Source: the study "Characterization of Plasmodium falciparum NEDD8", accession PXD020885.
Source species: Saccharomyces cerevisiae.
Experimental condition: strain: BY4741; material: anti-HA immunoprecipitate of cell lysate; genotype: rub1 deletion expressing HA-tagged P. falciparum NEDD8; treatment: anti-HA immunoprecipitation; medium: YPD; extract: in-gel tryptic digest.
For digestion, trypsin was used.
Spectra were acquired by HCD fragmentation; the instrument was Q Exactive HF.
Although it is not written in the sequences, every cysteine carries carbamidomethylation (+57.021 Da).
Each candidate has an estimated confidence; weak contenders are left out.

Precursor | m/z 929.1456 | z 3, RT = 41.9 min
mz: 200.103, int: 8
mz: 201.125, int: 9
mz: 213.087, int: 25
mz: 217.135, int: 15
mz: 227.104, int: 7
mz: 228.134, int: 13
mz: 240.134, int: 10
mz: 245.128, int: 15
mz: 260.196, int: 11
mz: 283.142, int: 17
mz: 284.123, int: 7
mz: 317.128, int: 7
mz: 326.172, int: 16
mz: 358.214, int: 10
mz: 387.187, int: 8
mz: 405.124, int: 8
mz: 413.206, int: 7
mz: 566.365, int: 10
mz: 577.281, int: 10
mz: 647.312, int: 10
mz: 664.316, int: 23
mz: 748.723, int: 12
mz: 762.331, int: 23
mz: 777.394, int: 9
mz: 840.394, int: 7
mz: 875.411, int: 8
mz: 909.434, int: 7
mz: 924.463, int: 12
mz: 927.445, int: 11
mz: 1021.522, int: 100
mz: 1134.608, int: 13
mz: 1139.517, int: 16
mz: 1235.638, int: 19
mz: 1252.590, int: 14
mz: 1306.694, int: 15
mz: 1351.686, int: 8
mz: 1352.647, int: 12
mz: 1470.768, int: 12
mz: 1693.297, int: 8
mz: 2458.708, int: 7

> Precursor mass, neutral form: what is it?
2784.415 Da, the result of (m/z minus 1.00728) times 3.

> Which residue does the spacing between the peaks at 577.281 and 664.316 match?
Observed 87.035, residue mass 87.032, matched to serine (S).

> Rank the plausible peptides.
{"EKEPDAGLSPDIVQATLPFLSSDDIK": "99%"}

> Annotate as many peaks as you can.
1021.52 y(9)
213.09 int. PD
664.32 y(6)
1235.64 y(11)
326.17 int. PDI
1139.52 b(11)
1306.69 y(12)
245.13 int. PF
217.14 int. PF-CO
1252.59 b(12)
1134.61 y(10)
228.13 int. VQ
924.46 y(8)
927.45 b(9)
260.20 y(2)
577.28 y(5)
358.21 int. LPF
240.13 b(2)-H2O
777.39 y(7)
201.13 int. LS
387.19 b(3)
405.12 int. SSDD
1351.69 b(13)
200.10 int. QA
909.43 b(9)-H2O
840.39 b(8)
227.10 int. EP
284.12 int. PDA

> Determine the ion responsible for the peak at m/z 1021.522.
m/z 1021.522 is due to y(9), that is, the last 9 residues (PFLSSDDIK), charge 1+.